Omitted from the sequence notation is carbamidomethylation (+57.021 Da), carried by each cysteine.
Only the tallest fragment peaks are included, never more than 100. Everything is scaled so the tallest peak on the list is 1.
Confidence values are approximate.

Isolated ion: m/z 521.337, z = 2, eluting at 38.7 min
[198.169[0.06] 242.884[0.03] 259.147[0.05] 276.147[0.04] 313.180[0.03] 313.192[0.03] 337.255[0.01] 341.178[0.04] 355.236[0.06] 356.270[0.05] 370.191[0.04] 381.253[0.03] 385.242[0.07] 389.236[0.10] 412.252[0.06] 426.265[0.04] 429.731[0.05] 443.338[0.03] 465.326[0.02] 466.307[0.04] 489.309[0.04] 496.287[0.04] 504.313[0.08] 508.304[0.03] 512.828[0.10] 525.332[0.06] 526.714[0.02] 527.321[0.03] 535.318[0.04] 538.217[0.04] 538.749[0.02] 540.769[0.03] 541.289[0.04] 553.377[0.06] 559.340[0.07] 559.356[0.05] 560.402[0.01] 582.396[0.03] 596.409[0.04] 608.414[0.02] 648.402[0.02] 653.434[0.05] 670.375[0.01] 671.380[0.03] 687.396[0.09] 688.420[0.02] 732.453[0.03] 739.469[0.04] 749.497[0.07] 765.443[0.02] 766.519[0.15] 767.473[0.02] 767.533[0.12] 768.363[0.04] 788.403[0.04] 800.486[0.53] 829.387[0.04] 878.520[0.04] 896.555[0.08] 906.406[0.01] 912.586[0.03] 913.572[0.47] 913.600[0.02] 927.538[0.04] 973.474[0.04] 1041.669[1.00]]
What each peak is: 389.236 is y3+ +LEK; 559.340 is y5+ +AV; 687.396 is y6+ +Q; 800.486 is y7+ +L; 913.572 is y8+ +L; 653.434 is b6+; 766.519 is b7+ +L; 670.375 is y6-NH3+; 896.555 is y8-NH3+; 337.255 is b3-H2O+; 465.326 is b4-H2O+; 466.307 is b4-NH3+; 749.497 is b7-NH3+; 878.520 is b8-NH3+; 512.828 is p-NH3++; 1041.669 is p+; 355.236 is internal-LLQ; 412.252 is internal-LQAV
Call: KLLQAVLEK
Probability: 0.99
Modified residues: none | Calculated monoisotopic mass: 1040.6594 Da | Matched intensity: 62% | Bond coverage: 6 of 8 | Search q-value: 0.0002 | From protein: Saccharopine dehydrogenase [NAD(+), L-lysine-forming] (SAMN05444388_102345, A0A1M5J264) | Precursor neutral mass: 1040.659 Da

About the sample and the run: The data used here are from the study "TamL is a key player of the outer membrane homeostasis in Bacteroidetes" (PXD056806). Origin (species): Flavobacterium johnsoniae. Sample details: medium: CYE medium. Peptides were produced with trypsin as the protease. Instrument of acquisition: timsTOF Pro.